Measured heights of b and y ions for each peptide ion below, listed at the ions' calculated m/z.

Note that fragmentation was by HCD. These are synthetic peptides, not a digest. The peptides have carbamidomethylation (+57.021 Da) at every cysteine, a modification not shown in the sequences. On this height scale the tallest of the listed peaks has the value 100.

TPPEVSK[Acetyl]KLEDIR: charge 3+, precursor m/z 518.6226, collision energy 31
- 175.119 (3) <y1>
- 199.108 (16) <b2>
- 288.203 (46) <y2>
- 403.230 (2) <y3>
- 515.798 (4) <y8^2>
- 532.273 (7) <y4>
- 565.332 (11) <y9^2>
- 629.854 (8) <y10^2>
- 645.357 (12) <y5>
- 678.380 (100) <y11^2>
- 726.906 (7) <y12^2>
- 773.452 (8) <y6>
- 943.557 (3) <y7>
- 1030.589 (8) <y8>
- 1129.658 (4) <y9>

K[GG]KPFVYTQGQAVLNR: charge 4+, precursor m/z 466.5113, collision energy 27
- 175.119 (14) <y1>
- 251.161 (10) <y4^2>
- 289.162 (16) <y2>
- 371.240 (8) <b2>
- 402.246 (95) <y3>
- 439.250 (14) <b6^2>
- 489.774 (21) <b7^2>
- 501.314 (70) <y4>
- 553.803 (16) <b8^2>
- 572.352 (100) <y5>
- 582.314 (23) <b9^2>
- 615.361 (8) <b4>
- 646.343 (16) <b10^2>
- 681.862 (11) <b11^2>
- 700.410 (9) <y6>
- 714.430 (19) <b5>
- 757.432 (12) <y7>
- 877.493 (19) <b6>
- 978.541 (8) <b7>

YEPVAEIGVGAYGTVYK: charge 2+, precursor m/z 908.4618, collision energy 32
- 147.113 (12) <y1>
- 293.113 (39) <b2>
- 310.176 (19) <y2>
- 390.166 (10) <b3>
- 409.245 (8) <y3>
- 489.234 (6) <b4>
- 510.292 (27) <y4>
- 560.271 (11) <b5>
- 567.314 (29) <y5>
- 689.314 (10) <b6>
- 730.377 (21) <y6>
- 762.409 (18) <y15^2>
- 801.414 (14) <y7>
- 802.398 (7) <b7>
- 858.436 (55) <y8>
- 859.420 (18) <b8>
- 957.504 (20) <y9>
- 1014.525 (100) <y10>
- 1015.509 (32) <b10>
- 1127.609 (46) <y11>
- 1256.652 (23) <y12>
- 1327.689 (50) <y13>
- 1426.758 (8) <y14>
- 1523.810 (14) <y15>

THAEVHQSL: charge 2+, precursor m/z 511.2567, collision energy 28
- 110.071 (7) <imm H>
- 132.102 (7) <y1>
- 219.134 (12) <y2>
- 239.114 (100) <b2>
- 310.151 (18) <b3>
- 338.164 (12) <b6^2>
- 347.193 (14) <y3>
- 402.193 (67) <b7^2>
- 439.194 (10) <b4>
- 445.709 (53) <b8^2>
- 460.733 (39) <y8^2>
- 484.251 (15) <y4>
- 538.262 (18) <b5>
- 583.320 (9) <y5>
- 675.321 (39) <b6>
- 712.362 (13) <y6>
- 783.400 (87) <y7>
- 803.379 (7) <b7>
- 920.458 (2) <y8>

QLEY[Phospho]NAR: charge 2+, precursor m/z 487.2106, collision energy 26
- 175.119 (44) <y1>
- 242.150 (9) <b2>
- 246.156 (24) <y2>
- 360.199 (37) <y3>
- 366.639 (100) <y5^2>
- 371.193 (5) <b3>
- 423.181 (21) <y6^2>
- 603.229 (90) <y4>
- 732.271 (94) <y5>
- 845.355 (19) <y6>

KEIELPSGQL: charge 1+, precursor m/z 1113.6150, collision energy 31
- 258.145 (10) <b2>
- 260.160 (2) <y2>
- 317.182 (4) <y3>
- 371.229 (22) <b3>
- 404.214 (3) <y4>
- 500.271 (19) <b4>
- 501.267 (100) <y5>
- 613.356 (80) <b5>
- 614.351 (34) <y6>
- 710.408 (5) <b6>
- 797.440 (7) <b7>
- 854.462 (6) <b8>
- 856.477 (3) <y8>
- 982.520 (15) <b9>

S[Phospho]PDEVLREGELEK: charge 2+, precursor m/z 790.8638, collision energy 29
- 147.113 (12) <y1>
- 276.155 (10) <y2>
- 389.239 (7) <y3>
- 509.128 (3) <b4>
- 536.803 (2) <y9^2>
- 575.304 (5) <y5>
- 601.325 (23) <y10^2>
- 658.838 (18) <y11^2>
- 704.346 (3) <y6>
- 707.365 (100) <y12^2>
- 860.447 (4) <y7>
- 973.531 (9) <y8>
- 1072.600 (5) <y9>
- 1192.488 (5) <b10>
- 1201.642 (7) <y10>
- 1305.572 (5) <b11>
- 1434.615 (5) <b12>